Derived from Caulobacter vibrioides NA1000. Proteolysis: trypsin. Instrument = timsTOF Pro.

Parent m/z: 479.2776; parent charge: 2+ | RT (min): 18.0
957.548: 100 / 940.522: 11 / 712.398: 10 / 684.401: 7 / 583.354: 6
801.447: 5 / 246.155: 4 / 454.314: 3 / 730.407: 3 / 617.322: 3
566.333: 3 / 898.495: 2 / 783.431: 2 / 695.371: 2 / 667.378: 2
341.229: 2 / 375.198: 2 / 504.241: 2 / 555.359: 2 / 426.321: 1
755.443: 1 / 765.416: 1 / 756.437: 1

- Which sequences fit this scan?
  1. RAILEEAR: 99%

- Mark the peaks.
  957.548,precursor
712.398,b6
684.401,a6
583.354,b5
801.447,y7
246.155,y2
454.314,b4
730.407,y6
617.322,y5
566.333,b5-NH3
783.431,b7
695.371,b6-NH3
341.229,b3
375.198,y3
504.241,y4
555.359,a5
426.321,a4
755.443,a7
765.416,b7-H2O

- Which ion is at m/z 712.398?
  m/z 712.398 is b6: the first 6 residues (RAILEE), charge 1+.